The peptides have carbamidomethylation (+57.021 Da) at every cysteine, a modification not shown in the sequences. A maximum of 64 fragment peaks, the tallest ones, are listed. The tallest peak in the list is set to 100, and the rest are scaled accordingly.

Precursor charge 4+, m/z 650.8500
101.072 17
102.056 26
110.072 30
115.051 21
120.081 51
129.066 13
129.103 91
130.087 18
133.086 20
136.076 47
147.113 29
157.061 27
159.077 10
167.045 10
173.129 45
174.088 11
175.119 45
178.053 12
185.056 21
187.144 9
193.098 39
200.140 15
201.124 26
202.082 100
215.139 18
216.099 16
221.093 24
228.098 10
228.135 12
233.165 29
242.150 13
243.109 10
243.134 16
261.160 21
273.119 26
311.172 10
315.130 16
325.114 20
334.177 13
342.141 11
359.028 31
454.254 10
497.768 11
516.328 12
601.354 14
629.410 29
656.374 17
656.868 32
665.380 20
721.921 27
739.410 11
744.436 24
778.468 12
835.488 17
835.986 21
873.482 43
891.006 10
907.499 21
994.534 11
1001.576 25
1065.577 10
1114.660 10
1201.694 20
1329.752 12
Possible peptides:
1. SNASLTNNQNLIQSLKEDLNKVR at M+1 [85%]
Mods: none
Formula: C108H187N35O39
Backbone bonds with an ion: 14 of 22
Order taken from the database: S1-N2, S4-Q9, N20-V22
Peak labels:
101.072 17 immonium Q
102.056 26 immonium E
110.072 30 none
115.051 21 none
120.081 51 none
129.066 13 none
129.103 91 none
130.087 18 none
133.086 20 none
136.076 47 none
147.113 29 none
157.061 27 none
159.077 10 none
167.045 10 none
173.129 45 none
174.088 11 a2
175.119 45 y1
178.053 12 none
185.056 21 b2-NH3
187.144 9 none
193.098 39 none
200.140 15 none
201.124 26 none
202.082 100 b2
215.139 18 none
216.099 16 none
221.093 24 none
228.098 10 none
228.135 12 none
233.165 29 none
242.150 13 none
243.109 10 none
243.134 16 none
261.160 21 none
273.119 26 b3
311.172 10 none
315.130 16 none
325.114 20 none
334.177 13 none
342.141 11 b4-H2O
359.028 31 none
454.254 10 none
497.768 11 none
516.328 12 y4
601.354 14 y10++
629.410 29 y5
656.374 17 y11-H2O++
656.868 32 y11-NH3++
665.380 20 y11++
721.921 27 y12++
739.410 11 none
744.436 24 y6
778.468 12 y13++
835.488 17 y14++
835.986 21 y14++ isotope
873.482 43 y7
891.006 10 y15-NH3++
907.499 21 none
994.534 11 none
1001.576 25 y8
1065.577 10 none
1114.660 10 y9
1201.694 20 y10
1329.752 12 y11

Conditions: This sample is of Homo sapiens origin. Protease: trypsin. How were the ions fragmented? By HCD.